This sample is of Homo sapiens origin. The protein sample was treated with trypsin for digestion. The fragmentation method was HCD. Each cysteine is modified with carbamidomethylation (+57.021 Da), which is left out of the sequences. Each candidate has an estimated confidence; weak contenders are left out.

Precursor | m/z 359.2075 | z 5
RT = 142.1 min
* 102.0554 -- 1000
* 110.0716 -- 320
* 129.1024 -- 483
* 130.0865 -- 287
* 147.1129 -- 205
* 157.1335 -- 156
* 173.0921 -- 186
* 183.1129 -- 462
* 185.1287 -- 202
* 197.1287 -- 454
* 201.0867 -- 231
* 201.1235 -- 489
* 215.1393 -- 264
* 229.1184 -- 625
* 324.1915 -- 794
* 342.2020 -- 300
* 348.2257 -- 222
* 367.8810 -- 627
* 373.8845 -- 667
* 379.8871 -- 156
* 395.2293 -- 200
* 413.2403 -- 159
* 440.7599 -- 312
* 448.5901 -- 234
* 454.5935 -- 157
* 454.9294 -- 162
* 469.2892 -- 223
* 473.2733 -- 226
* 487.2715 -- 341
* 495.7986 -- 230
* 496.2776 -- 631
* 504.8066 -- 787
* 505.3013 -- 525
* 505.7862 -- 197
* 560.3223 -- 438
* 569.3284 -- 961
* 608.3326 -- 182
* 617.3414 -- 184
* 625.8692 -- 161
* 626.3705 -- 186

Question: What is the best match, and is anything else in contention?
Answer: EVLAELEALERRVHK
ID confidence: 99%
Alternative assignments: none

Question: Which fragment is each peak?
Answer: 147.1129 y1, 348.2257 y5++, 469.2892 y7++, 504.8066 y8++, 569.3284 y9++, 379.8871 y9+++, 625.8692 y10++, 229.1184 b2, 342.2020 b3, 413.2403 b4, 129.1024 y1-H2O, 130.0865 y1-NH3, 495.7986 y8-H2O++, 560.3223 y9-H2O++, 324.1915 b3-H2O, 395.2293 b4-H2O, 102.0554 a1, 201.1235 a2, 157.1335 LA-CO internal, 173.0921 AE-CO internal, 185.1287 LA internal, 201.0867 AE internal, 110.0716 imm H, 626.3705 y10++ isotope

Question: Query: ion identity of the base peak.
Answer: The identity of the m/z 102.0554 peak is a1: the first residue (E), charge 1+, minus CO.

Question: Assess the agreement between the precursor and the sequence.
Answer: Computed m/z 359.2073, giving +0.5 ppm error.